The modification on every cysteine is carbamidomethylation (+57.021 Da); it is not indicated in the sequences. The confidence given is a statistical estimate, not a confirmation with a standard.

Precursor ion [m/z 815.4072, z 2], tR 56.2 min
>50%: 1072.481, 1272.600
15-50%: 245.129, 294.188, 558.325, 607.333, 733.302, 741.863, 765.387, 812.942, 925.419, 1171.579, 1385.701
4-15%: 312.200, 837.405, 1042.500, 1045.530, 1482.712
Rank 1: FPITVFCSAPTAYR
Reliability: 0.99
Molecular formula: C76H112N18O20S
Theoretical neutral mass: 1628.8021 Da
Share of listed intensity explained: 76%
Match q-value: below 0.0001
Protein: Acyl-coenzyme A synthetase ACSM3, mitochondrial (Acsm3, Q3UNX5)
Protein positions: 312-325
Protein's organism: Mus musculus
Measured neutral mass: 1628.800 Da
Stretches of unproven order: S8-R14
Annotated peaks:
1072.481: y9
1272.600: y11
765.387: y7
925.419: y8
1171.579: y10
1385.701: y12
245.129: b2
558.325: b5
741.863: y13^2
1482.712: y13

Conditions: Derived from Mus musculus. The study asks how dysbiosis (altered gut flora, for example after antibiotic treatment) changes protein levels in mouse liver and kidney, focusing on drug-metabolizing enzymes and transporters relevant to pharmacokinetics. The digesting enzyme was trypsin. The instrument in this experiment was TripleTOF 5600.